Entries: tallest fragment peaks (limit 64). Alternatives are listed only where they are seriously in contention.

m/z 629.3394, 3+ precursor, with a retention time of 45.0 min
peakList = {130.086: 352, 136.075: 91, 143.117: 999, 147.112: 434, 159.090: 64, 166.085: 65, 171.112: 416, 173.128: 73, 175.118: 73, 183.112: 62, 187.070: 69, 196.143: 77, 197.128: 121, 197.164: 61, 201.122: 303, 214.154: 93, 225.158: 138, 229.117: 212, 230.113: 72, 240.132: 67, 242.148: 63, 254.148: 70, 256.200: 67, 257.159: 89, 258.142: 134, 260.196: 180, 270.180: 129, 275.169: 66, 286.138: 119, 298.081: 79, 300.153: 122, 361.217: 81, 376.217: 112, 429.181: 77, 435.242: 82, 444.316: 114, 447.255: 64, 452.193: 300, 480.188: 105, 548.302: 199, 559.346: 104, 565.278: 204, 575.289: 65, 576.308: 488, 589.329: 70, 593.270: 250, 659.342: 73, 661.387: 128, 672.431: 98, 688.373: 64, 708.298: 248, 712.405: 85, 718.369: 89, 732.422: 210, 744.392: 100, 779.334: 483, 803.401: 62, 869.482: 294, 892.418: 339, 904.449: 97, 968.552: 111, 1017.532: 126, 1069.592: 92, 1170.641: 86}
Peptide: GIVEGLM[+15.9949]TTVHAITATQK
Estimated confidence: 0.99
Mass error: -0.8 ppm
Assigned peaks: y_1-NH3 130.086, a_2 143.117, y_1 147.112, b_2 171.112, int. TV-CO 173.128, int. TV-H2O 183.112, int. EG 187.070, int. TV 201.122, int. VE 229.117, int. TQ 230.113, y_2-H2O 257.159, y_2-NH3 258.142, b_3 270.180, y_2 275.169, int. VEG 286.138, int. EGL 300.153, y_3 376.217, y_8++ 435.242, y_4 447.255, y_5 548.302, y_12++ 659.342, y_6 661.387, y_7 732.422, y_14++ 744.392, y_8 869.482, y_9 968.552, b_10 1017.532, y_10 1069.592, y_11 1170.641

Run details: Peptides were produced with trypsin as the protease. Fragmentation: HCD.